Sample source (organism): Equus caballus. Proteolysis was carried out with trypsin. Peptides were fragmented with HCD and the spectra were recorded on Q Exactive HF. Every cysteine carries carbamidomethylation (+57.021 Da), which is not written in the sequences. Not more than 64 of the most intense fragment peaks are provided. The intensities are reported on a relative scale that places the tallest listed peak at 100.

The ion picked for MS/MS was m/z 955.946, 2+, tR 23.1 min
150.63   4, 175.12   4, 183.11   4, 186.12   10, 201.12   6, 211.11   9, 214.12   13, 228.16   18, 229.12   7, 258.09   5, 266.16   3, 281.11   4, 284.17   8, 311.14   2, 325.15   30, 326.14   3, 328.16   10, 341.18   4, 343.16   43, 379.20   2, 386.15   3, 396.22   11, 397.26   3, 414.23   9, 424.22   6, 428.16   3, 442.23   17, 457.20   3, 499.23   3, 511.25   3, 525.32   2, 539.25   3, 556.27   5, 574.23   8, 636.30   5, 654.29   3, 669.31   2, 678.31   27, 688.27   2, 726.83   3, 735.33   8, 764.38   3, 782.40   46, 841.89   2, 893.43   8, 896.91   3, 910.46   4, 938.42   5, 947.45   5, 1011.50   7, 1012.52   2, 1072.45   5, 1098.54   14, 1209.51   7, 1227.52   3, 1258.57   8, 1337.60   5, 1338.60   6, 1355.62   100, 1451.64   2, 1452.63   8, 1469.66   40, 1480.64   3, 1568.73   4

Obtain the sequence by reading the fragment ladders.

A precursor at m/z 955.946 with charge 2+ means a neutral mass of 1909.877 Da.

y ions in order from the C-terminus, measured from water plus a proton (19.018):
y2 284.17: +265.15 = a gap that may be H + K (this step gives no order)
y3 397.26: +113.09 = L/I
y4 525.32: +128.06 = Q
y6 782.40: +257.08 = a gap that may be C(+57.02) + P (this step gives no order)
y7 910.46: +128.06 = Q
y8 1011.50: +101.04 = T
y9 1098.54: +87.04 = S
y10 1258.57: +160.03 = C(+57.02)
y11 1355.62: +97.05 = P
y12 1469.66: +114.04 = N
y13 1568.73: +99.07 = V
Intact peptide (MH+) less the final y ion: 342.15 = residues not identified by this step

b series, read from the N-terminus, starting from a proton (1.007):
b2 229.12: +228.11 = a gap that may be D + L/I, or E + V, or M + P (this step gives no order)
b3 343.16: +114.04 = N
b4 442.23: +99.07 = V
b5 556.27: +114.04 = N

From these steps alone: (228.11 Da)NVNPCSTQ(257.08 Da)QL(265.15 Da). Any L could be I.

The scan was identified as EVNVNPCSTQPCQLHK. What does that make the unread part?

EV weighs 228.111, for the gap of 228.11.
PC[+57.0215] weighs 257.083, for the gap of 257.08.
HK weighs 265.154, for the gap of 265.15.
Whole peptide: calculated 1909.877 Da, measured 1909.877.

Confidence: very strong
Fragment matches:
284.17: y2
397.26: y3
525.32: y4
782.40: y6
910.46: y7
1011.50: y8
1098.54: y9
1258.57: y10
1355.62: y11
678.31: y11²⁺
1469.66: y12
735.33: y12²⁺
1568.73: y13
841.89: y14²⁺
229.12: b2
343.16: b3
442.23: b4
556.27: b5
266.16: y2-H2O
893.43: y7-NH3
1337.60: y11-H2O
1338.60: y11-NH3
669.31: y11-H2O²⁺
1451.64: y12-H2O
1452.63: y12-NH3
726.83: y12-NH3²⁺
211.11: b2-H2O
325.15: b3-H2O
424.22: b4-H2O
539.25: b5-NH3
636.30: b6-NH3
1209.51: b11-NH3
201.12: a2
414.23: a4
186.12: int VN-CO
214.12: int VN
258.09: int PC
328.16: int NVN
386.15: int QPC
499.23: int PCQL
574.23: int PCSTQ